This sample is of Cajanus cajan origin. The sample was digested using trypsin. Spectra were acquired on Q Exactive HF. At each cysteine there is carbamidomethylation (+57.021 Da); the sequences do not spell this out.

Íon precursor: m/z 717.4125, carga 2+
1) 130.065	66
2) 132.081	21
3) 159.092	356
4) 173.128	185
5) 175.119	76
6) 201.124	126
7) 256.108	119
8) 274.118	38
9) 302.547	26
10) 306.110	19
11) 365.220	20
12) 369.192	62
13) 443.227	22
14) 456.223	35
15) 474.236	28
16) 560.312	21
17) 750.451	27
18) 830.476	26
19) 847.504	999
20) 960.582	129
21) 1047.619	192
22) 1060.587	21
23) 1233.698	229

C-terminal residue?
It is arginine (R).

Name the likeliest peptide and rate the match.
#1 TVWSLPYSLVLR (prob. 99%)

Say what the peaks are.
159.092 = Imm-W; 173.128 = a2; 175.119 = y1; 201.124 = b2; 256.108 = WS-H2O internal; 274.118 = WS internal; 369.192 = b3-H2O; 456.223 = b4-H2O; 474.236 = b4; 560.312 = PYSLV internal; 750.451 = y6; 830.476 = y7-NH3; 847.504 = y7; 960.582 = y8; 1047.619 = y9; 1233.698 = y10

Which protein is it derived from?
D-alanine--D-alanine ligase (KK1_010929, A0A151TX50), residues 596 to 607.

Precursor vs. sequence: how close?
The calculated m/z comes out at 717.4112, for an error of +1.8 ppm.

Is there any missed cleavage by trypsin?
It has none.

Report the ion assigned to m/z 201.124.
Ion: b2. m/z: 201.124. Corresponds to the first 2 residues (TV), charge 1+.